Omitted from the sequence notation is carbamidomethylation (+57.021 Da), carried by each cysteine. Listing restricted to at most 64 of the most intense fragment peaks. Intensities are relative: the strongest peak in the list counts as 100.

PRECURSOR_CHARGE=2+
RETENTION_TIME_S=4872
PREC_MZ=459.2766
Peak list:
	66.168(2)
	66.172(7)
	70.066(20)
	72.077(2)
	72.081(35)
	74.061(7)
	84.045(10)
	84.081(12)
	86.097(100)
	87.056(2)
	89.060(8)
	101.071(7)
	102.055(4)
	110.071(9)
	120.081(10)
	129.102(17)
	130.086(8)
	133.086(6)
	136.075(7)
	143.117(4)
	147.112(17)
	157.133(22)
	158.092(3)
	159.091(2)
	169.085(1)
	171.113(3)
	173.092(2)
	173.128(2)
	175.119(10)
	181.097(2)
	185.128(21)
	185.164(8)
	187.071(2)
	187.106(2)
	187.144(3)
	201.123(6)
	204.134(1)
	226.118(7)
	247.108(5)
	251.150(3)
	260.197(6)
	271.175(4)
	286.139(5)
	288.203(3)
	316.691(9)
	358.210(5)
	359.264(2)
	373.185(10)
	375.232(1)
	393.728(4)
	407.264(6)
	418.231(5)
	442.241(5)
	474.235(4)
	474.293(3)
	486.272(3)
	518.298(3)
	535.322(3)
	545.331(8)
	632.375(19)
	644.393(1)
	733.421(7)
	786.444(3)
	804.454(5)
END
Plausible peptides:
* LATPQFIK | possible, 50%
* LATPQFLK | possible, 50%
The I/L forms fit the peaks equally well.
Observed mass: 916.539 Da
Assignments, taking the likeliest candidate:
70.066,Imm-P
74.061,Imm-T
84.045,Imm-Q-NH3
84.081,Imm-K-NH3
86.097,Imm-L/I
101.071,Imm-Q
120.081,Imm-F
129.102,y1-H2O
130.086,y1-NH3
147.112,y1
157.133,a2
173.092,int AT
185.128,b2
226.118,int PQ
260.197,y2
316.691,y5 2+
358.210,y6-H2O 2+
373.185,int PQF
393.728,y7-H2O 2+
407.264,y3
474.235,int TPQF
486.272,int PQFI
518.298,y4-NH3
535.322,y4
632.375,y5
733.421,y6
786.444,y7-H2O
804.454,y7

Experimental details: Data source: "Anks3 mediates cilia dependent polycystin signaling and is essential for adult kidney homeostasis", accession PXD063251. Sampled organism(s): Mus musculus. The study asks how Anks3 mediates cilia-dependent polycystin signaling in the kidney. Anks3 was immunoprecipitated from primary kidney cell cultures of an inducible Pkd1 conditional mouse line, with (Pkd1 knockout) or without (wild type) in vitro doxycycline induction, three mice each. The Anks3 interactors and phosphorylation changes were compared by label-free proteomics. Sample details: strain: Pkd1 flox/flox; Pax8rtTA; TetOCre; material: primary kidney cell culture; extract: anti-Anks3 immunoprecipitate, 75 kDa gel band. The proteins underwent trypsin digestion. MS/MS acquired on Q Exactive Plus.